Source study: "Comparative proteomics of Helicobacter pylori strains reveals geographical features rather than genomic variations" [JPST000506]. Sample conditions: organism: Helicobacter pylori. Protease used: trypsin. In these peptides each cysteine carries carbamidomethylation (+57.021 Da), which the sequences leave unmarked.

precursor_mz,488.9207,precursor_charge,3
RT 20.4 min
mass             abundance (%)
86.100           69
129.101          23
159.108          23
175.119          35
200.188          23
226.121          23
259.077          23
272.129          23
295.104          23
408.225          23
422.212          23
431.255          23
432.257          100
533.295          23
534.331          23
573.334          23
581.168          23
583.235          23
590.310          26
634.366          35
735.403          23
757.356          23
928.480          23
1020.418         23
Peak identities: 175.12 = y1, 432.26 = y4, 533.30 = y5, 735.40 = y7
Top candidate: ILNNM(+15.99)QTTTSVAR
Confidence: highly likely, 90%
Mods: oxidation on M5; Formula: C59H105N19O22S; Theoretical neutral mass: 1463.7402 Da; Mass error: +0.0 ppm; Matched intensity: 26%; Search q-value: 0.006; Neutral mass: 1463.740 Da; Order taken from the database: I1-Q6, S10-A12